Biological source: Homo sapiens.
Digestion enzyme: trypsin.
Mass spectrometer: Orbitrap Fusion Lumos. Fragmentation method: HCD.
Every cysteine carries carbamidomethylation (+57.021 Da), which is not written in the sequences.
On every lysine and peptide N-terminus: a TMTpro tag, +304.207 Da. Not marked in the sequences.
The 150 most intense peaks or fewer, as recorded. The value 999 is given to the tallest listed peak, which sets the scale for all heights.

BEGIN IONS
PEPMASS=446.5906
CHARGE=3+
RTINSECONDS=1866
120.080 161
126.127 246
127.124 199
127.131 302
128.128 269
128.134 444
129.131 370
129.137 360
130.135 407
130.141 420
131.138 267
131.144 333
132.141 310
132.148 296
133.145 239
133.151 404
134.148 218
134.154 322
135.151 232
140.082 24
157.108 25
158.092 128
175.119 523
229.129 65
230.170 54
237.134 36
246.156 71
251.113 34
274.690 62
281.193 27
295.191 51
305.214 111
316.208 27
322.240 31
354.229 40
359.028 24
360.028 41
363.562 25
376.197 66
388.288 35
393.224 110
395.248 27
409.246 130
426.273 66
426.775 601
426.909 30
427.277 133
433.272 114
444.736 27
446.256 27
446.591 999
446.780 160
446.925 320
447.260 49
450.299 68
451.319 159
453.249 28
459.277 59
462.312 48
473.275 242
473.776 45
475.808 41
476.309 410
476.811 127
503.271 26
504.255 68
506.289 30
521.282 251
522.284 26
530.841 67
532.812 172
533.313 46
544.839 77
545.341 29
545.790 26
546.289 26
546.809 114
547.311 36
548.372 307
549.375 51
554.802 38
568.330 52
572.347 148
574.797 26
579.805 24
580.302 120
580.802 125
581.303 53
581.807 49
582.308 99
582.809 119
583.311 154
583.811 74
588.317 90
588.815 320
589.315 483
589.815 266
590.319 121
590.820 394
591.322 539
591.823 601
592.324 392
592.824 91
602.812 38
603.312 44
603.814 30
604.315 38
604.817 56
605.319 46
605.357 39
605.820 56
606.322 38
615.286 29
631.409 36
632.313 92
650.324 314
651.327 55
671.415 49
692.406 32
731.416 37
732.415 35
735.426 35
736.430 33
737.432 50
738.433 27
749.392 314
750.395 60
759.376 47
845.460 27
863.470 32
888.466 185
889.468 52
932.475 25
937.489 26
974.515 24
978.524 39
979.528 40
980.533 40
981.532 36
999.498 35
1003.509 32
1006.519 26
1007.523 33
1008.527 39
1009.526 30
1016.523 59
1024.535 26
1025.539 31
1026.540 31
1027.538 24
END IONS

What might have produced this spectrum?
QRVEQFAR
P(correct): 0.99

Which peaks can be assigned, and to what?
120.080 immonium F, 126.127 tag reporter, 127.124 tag reporter, 127.131 tag reporter, 128.128 tag reporter, 128.134 tag reporter, 129.131 tag reporter, 129.137 tag reporter, 130.135 tag reporter, 130.141 tag reporter, 131.138 tag reporter, 131.144 tag reporter, 132.141 tag reporter, 132.148 tag reporter, 133.145 tag reporter, 133.151 tag reporter, 134.148 tag reporter, 134.154 tag reporter, 135.151 tag reporter, 157.108 y1-18, 158.092 y1-17, 175.119 y1, 229.129 y2-17, 246.156 y2, 295.191 b2(2+), 305.214 cleaved tag, 376.197 y3-17, 393.224 y3, 409.246 b4(2+), 433.272 b1, 444.736 y7-17(2+), 446.591 precursor(3+), 446.925 precursor(3+) iso1, 447.260 precursor(3+) iso2, 453.249 y7(2+), 473.275 b5(2+), 473.776 b5(2+) iso1, 503.271 y4-18, 504.255 y4-17, 521.282 y4, 522.284 y4 iso1, 546.809 b6(2+), 547.311 b6(2+) iso1, 572.347 b2-17, 632.313 y5-18, 650.324 y5, 651.327 y5 iso1, 671.415 b3-17, 749.392 y6, 750.395 y6 iso1, 888.466 y7-17, 889.468 y7-17 iso1

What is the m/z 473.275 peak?
Ion b5(2+) is the peak at m/z 473.275: the first 5 residues (QRVEQ), charge 2+.